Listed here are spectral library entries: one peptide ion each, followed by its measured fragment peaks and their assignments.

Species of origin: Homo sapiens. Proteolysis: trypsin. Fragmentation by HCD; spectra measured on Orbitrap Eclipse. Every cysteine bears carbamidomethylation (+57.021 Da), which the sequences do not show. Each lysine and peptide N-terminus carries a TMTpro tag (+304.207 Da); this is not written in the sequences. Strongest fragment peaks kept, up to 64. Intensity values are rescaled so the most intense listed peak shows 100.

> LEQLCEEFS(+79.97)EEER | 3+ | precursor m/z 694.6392
116.016	3	?
120.080	15	Imm-F
158.092	4	y1-NH3
175.118	24	y1
181.615	18	?
197.128	5	?
199.071	8	?
213.086	3	?
230.170	7	?
240.097	5	int(EQ-H2O)
241.081	7	int(EE-H2O)
258.108	4	int(EQ)
259.092	5	int(EE)
262.085	8	int(CE-CO)
274.121	4	int(LC)
274.174	6	?
287.134	3	y2-NH3
290.080	13	int(CE)
304.161	24	y2
305.214	14	cleaved tag
308.160	4	?
338.203	5	?
390.303	13	a1
418.298	56	b1
419.122	6	int(CEE)
433.203	13	y3
436.182	3	?
451.319	15	?
457.171	4	?
519.346	7	a2
544.235	3	y4-H2O
547.341	75	b2
562.245	7	y4
564.367	16	?
586.213	4	?
631.267	23	y5-H3PO4
631.409	8	?
647.404	16	a3
657.388	3	b3-H2O
659.261	6	?
675.398	100	b3
677.378	3	?
729.242	3	y5
743.462	4	?
760.487	8	a4
771.457	4	b4-NH3
778.334	43	y6-H3PO4
788.482	31	b4
857.503	4	?
889.366	14	?
907.376	22	y7-H3PO4
948.512	4	b5
949.514	4	b5 13C
1000.397	3	?
1001.399	5	?
1018.407	13	?
1019.410	15	?
1036.418	25	y8-H3PO4
1037.421	27	y8-H3PO4 13C
1179.431	5	?
1196.448	19	y9-H3PO4
1197.450	31	?
1309.532	3	y10-H3PO4
1310.535	5	?
Confidence: 99%

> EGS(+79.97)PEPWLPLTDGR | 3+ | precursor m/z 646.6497
120.080	5	?
125.070	10	?
155.081	5	?
158.092	4	y1-NH3
159.091	9	Imm-W
167.081	4	?
175.118	5	y1
181.613	6	?
183.149	11	int(LP-CO)
196.107	4	?
211.143	8	int(LP)
215.113	4	y2-NH3
224.102	8	?
227.102	3	int(PE)
230.169	4	?
232.140	48	y2
256.144	44	int(PW-CO)
280.165	5	?
284.139	51	int(PW)
305.214	6	cleaved tag
306.177	14	?
315.182	90	?
329.179	18	?
370.208	4	?
375.227	7	?
376.251	10	?
379.703	5	?
393.701	6	?
397.222	8	int(PWL)
409.738	8	?
427.218	5	int(PLTD)
434.256	19	b1
442.227	3	?
448.214	10	y4
451.320	8	?
491.278	4	b2
523.320	14	?
538.351	5	?
560.299	49	b3-H3PO4
578.310	4	?
581.832	6	?
595.373	10	?
640.340	4	y6-H2O
641.324	5	y6-NH3
652.394	17	?
657.352	10	b4-H3PO4
658.350	100	y6
670.387	8	?
749.446	5	?
757.419	8	?
758.399	9	?
771.434	24	y7
786.393	36	b5-H3PO4
796.430	6	?
804.404	6	?
813.438	4	?
814.440	21	?
856.375	5	a5
884.370	24	b5
957.512	8	y8
958.515	13	?
1054.564	20	y9
1055.567	31	?
1093.596	4	?
Confidence: 99%

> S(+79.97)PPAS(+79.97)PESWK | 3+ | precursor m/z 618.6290
139.086	4	?
159.091	15	Imm-W
167.081	5	?
181.613	7	?
196.107	4	?
199.107	9	?
221.091	6	?
221.648	3	?
222.150	100	?
224.101	7	?
227.102	10	?
230.169	5	?
233.180	3	?
236.147	10	?
246.123	6	?
248.193	4	?
268.128	3	?
270.676	9	?
296.123	14	int(PES-H2O)
305.214	8	cleaved tag
310.689	10	y2-NH3^2+
314.134	4	int(PES)
319.665	4	?
335.170	5	?
354.703	14	?
374.235	59	?
380.227	6	?
388.287	4	?
389.232	86	?
392.245	6	?
398.237	8	?
403.229	25	?
403.691	3	?
412.234	4	?
427.298	18	?
438.220	19	?
451.319	71	y1
452.218	12	?
467.750	14	?
471.288	13	b2-H3PO4
472.212	7	b1
476.756	3	?
497.269	5	?
502.261	11	?
511.266	8	?
516.739	4	?
547.307	4	?
551.248	4	b2-H2O
561.265	4	?
611.382	5	?
630.287	3	?
633.842	3	?
637.398	38	y2
639.377	9	b4-H3PO4
642.847	5	y9-H3PO4^2+
708.398	27	?
724.430	48	y3
726.410	4	?
737.354	3	b4
806.375	17	b5-H3PO4
835.461	10	y4-H2O
853.471	12	y4
1003.513	3	?
1090.581	3	y7-H3PO4
Confidence: 99%

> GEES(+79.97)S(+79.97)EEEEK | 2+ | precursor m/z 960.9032
179.169	3	?
181.616	4	?
230.169	17	?
232.176	5	?
233.179	8	?
305.213	19	cleaved tag
362.235	12	b1
388.287	11	?
451.319	29	y1
463.283	9	a2
491.278	21	b2
562.351	4	y2-H2O
580.362	19	y2
592.325	8	a3
620.320	23	b3
689.341	13	b4-H3PO4
691.393	5	y3-H2O
707.352	3	?
709.404	12	y3
758.362	12	?
776.373	4	?
820.435	4	y4-H2O
838.446	11	y4
839.922	3	?
848.928	3	?
853.920	18	?
859.410	3	?
862.925	100	?
871.930	46	?
880.937	5	?
887.405	9	?
905.415	4	?
911.914	13	parent-H3PO4^2+
920.920	4	?
949.478	4	y5-H2O
967.488	7	y5
988.453	3	?
1016.446	9	?
1034.458	4	?
1036.509	8	y6-H3PO4
1105.530	17	?
1123.541	3	?
1145.488	12	?
1163.500	4	?
1216.562	4	?
1234.574	6	?
1246.535	4	?
1274.532	12	?
1292.544	8	?
1420.637	6	?
1495.681	5	?
1545.698	5	?
1546.691	6	?
1549.702	3	?
1550.708	4	?
1551.711	6	?
1562.717	6	?
1563.710	20	?
1567.718	10	?
1569.724	17	?
1581.720	6	?
1582.719	6	?
1586.731	4	?
1587.734	6	?
Confidence: 99%

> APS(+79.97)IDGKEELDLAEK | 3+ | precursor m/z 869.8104
179.169	3	?
181.613	16	?
230.169	23	?
232.176	7	?
233.179	12	?
305.213	29	cleaved tag
323.224	7	?
348.255	28	a1
375.248	3	?
376.250	100	b1
388.287	10	?
451.319	36	y1
542.324	12	b3-H3PO4
560.335	3	?
562.352	3	y2-H2O
580.361	20	y2
617.320	5	?
621.424	6	?
627.414	3	?
630.382	3	b7-H3PO4^2+
651.398	22	y3
655.408	6	b4-H3PO4
661.799	4	?
694.903	5	b8-H3PO4^2+
759.423	7	b9-H3PO4^2+
764.482	28	y4
770.435	20	b5-H3PO4
775.307	3	?
788.445	6	?
831.146	5	?
837.147	49	parent-H3PO4^3+
843.152	19	?
861.496	4	y5-H2O
865.543	4	?
866.549	4	?
873.480	17	b11-H3PO4^2+
879.508	14	y5
882.484	5	?
922.469	3	b11^2+
928.018	4	y11^2+
930.021	5	b12-H3PO4^2+
965.539	7	b13-H3PO4^2+
976.526	8	?
984.557	4	y12^2+
992.591	8	y6
1030.061	5	b14-H3PO4^2+
1033.066	17	?
1067.596	29	y14-H3PO4^2+
1076.601	6	?
1089.609	4	?
1103.114	3	?
1121.633	7	y7
1160.638	4	?
1169.150	5	?
1174.650	14	?
1183.657	4	?
1186.656	4	?
1232.668	3	y8-H2O
1250.677	8	y8
1301.651	5	?
1370.707	5	?
1578.869	4	?
1579.865	5	?
1582.870	3	?
Confidence: 99%

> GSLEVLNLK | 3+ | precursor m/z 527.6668
112.751	4	?
112.758	5	?
112.794	6	?
112.799	5	?
112.805	6	?
112.819	4	?
112.823	4	?
112.829	4	?
112.850	4	?
119.106	4	?
119.110	4	?
119.157	4	?
119.180	4	?
141.736	4	?
141.794	6	?
141.809	5	?
150.728	4	?
150.740	4	?
150.796	6	?
150.812	6	?
150.822	4	?
150.827	4	?
150.895	4	?
160.678	4	?
160.684	4	?
160.693	4	?
171.591	6	?
181.613	36	?
181.620	9	?
183.112	7	?
183.610	4	?
183.621	5	?
196.955	5	?
197.035	4	?
200.138	4	?
211.816	6	?
211.844	6	?
228.442	4	?
230.169	4	?
233.179	4	?
247.060	5	?
268.070	4	?
268.081	4	?
268.122	5	?
291.892	4	?
305.213	5	cleaved tag
319.022	4	?
319.036	4	?
319.088	5	?
350.151	4	?
427.741	4	?
449.267	12	b2
451.319	49	y1
534.356	7	a3
562.351	22	b3
564.403	19	y2
661.420	11	y3-NH3
663.399	8	a4
678.446	16	y3
689.414	4	?
691.393	100	b4
762.468	6	a5
790.462	40	b5
903.544	4	b6
Confidence: 99%